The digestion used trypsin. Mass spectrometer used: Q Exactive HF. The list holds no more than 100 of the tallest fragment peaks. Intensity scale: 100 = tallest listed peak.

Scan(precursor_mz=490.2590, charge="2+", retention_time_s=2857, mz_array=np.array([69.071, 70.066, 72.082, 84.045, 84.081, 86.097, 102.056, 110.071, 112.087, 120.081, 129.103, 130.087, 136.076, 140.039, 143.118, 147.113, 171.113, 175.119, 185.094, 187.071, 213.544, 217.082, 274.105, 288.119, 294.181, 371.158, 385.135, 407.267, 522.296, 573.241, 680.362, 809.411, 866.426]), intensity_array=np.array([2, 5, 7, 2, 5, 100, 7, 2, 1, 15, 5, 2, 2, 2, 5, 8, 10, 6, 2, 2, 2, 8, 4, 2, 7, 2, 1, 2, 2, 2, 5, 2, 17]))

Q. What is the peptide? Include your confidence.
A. IGESADLFK [secure, 99%]

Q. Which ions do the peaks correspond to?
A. y1 +K at 147.113; y2 +F at 294.181; y3 +L at 407.267; y4 +D at 522.296; y6 +SA at 680.362; y7 +E at 809.411; y8 +G at 866.426; b2 +IG at 171.113; y1-H2O at 129.103; y1-NH3 at 130.087; a2 at 143.118; internal GE at 187.071; internal ES at 217.082; internal GES at 274.105; internal ESA at 288.119; immonium E-H2O at 84.045; immonium K-NH3 at 84.081; immonium L/I at 86.097; immonium E at 102.056; immonium F at 120.081

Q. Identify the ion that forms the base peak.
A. Ion: immonium L/I. m/z: 86.097. Corresponds to the immonium ion of leucine or isoleucine.